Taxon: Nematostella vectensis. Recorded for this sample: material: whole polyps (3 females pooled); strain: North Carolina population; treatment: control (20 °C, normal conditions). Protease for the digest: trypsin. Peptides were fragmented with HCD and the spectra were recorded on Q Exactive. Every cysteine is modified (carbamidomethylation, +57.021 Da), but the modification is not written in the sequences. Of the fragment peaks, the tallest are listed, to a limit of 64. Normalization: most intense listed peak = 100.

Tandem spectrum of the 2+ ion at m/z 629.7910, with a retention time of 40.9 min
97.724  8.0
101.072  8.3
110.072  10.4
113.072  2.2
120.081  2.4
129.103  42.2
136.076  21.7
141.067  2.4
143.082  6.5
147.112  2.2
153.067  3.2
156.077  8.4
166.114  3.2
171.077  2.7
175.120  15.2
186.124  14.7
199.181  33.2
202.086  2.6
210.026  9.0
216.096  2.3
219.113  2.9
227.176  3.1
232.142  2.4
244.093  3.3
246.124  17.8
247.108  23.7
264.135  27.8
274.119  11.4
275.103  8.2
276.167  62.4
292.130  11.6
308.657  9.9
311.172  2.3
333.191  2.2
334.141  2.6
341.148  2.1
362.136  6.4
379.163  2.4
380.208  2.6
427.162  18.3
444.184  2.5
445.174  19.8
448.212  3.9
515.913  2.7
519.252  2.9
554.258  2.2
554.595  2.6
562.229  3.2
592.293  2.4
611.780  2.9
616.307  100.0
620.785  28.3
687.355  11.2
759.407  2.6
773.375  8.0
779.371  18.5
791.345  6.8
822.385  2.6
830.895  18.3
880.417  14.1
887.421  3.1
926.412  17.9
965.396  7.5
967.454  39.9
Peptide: QYSTYPAGDTR (prob. 99%)
Elemental formula: C54H79N15O20
Protein match: Uncharacterized protein (NEMVEDRAFT_v1g243058, A7S5T2)
Location: 115-125
Taxon: Nematostella vectensis
Peptide ends: one end was not made by the enzyme
Order not shown by the fragments: Q1-Y2, G8-D9
Ions assigned: 101.072 is a1, 136.076 is imm Y, 175.120 is y1, 244.093 is int(AGD), 264.135 is a2, 274.119 is b2-H2O, 275.103 is b2-NH3, 276.167 is y2, 292.130 is b2, 308.657 is y6++, 341.148 is int(PAGD), 362.136 is b3-NH3, 379.163 is b3, 448.212 is y4, 519.252 is y5, 616.307 is y6, 620.785 is p-H2O++, 779.371 is y7, 880.417 is y8, 965.396 is b9-H2O, 967.454 is y9